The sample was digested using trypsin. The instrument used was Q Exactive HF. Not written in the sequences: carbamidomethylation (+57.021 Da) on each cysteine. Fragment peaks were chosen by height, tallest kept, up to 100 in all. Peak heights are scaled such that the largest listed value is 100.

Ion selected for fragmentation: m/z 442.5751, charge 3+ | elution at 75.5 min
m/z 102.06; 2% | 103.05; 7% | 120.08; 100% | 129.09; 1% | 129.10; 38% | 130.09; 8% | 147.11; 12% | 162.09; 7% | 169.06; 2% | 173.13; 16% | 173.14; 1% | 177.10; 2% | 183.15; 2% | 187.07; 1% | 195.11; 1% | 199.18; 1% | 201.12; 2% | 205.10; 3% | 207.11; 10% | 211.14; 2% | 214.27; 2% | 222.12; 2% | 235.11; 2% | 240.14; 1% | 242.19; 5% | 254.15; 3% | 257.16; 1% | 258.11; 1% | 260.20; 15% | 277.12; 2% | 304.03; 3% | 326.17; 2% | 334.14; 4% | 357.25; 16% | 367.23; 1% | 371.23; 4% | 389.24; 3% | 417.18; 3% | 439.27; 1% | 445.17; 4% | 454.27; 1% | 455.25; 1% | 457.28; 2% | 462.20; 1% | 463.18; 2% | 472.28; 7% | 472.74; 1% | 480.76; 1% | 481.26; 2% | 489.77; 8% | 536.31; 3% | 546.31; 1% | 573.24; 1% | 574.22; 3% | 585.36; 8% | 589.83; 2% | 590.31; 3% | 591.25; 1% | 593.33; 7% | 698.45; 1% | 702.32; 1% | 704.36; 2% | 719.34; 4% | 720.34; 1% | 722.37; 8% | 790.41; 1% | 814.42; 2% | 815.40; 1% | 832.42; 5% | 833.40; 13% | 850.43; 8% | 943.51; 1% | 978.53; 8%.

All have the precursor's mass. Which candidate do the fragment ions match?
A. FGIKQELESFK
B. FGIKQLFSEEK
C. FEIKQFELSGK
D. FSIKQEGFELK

D

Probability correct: 0.99
Peak identities:
147.11 → y(1) +K
260.20 → y(2) +L
389.24 → y(3) +E
536.31 → y(4) +F
593.33 → y(5) +G
722.37 → y(6) +E
850.43 → y(7) +Q
978.53 → y(8) +K
489.77 → y(8) 2+
546.31 → y(9) 2+ +I
589.83 → y(10) 2+ +S
235.11 → b(2) +FS
790.41 → b(7)
590.31 → b(10) 2+ +FEL
129.10 → y(1)-H2O
130.09 → y(1)-NH3
242.19 → y(2)-H2O
371.23 → y(3)-H2O
704.36 → y(6)-H2O
832.42 → y(7)-H2O
833.40 → y(7)-NH3
480.76 → y(8)-H2O 2+
481.26 → y(8)-NH3 2+
207.11 → a(2)
173.13 → internal-SI-CO
177.10 → internal-GF-CO
201.12 → internal-SI
205.10 → internal-GF
257.16 → internal-KQ
258.11 → internal-QE
277.12 → internal-FE
334.14 → internal-EGF
457.28 → internal-SIKQ
462.20 → internal-QEGF
463.18 → internal-EGFE
102.06 → immonium E
120.08 → immonium F
Probably co-isolated: EGIIDPLK (2+, m/z 442.76): b(2) 187.07, y(3) 357.25, y(4) 472.28, y(5) 585.36, y(6) 698.45